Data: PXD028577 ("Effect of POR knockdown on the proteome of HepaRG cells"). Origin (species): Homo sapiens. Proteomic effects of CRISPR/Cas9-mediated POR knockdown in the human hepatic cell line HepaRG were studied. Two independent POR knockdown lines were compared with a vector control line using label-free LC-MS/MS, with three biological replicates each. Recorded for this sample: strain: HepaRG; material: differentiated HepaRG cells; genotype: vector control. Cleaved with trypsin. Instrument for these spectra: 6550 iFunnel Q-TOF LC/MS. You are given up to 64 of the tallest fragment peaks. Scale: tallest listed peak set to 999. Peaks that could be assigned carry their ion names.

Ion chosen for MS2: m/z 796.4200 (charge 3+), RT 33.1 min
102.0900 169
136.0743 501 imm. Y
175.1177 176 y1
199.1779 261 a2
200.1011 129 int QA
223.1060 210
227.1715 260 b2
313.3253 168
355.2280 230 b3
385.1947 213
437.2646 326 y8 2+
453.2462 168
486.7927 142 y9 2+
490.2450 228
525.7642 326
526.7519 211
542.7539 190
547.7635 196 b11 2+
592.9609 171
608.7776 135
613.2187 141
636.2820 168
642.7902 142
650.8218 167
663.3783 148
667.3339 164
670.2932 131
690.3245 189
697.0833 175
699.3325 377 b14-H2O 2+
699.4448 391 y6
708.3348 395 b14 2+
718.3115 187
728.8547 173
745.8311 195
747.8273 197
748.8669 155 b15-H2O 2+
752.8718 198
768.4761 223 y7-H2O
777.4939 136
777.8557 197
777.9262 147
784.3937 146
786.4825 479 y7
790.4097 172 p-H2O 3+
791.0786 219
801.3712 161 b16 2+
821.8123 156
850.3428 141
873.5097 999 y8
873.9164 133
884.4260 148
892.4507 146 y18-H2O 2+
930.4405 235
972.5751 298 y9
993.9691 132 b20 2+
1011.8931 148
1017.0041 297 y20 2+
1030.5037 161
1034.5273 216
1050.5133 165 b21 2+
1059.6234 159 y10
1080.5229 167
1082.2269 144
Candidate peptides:
  ILQAC(cam)GGHSLGAYSVSSGIQLIR 99%
Mass error: -1.9 ppm; Taxon: Homo sapiens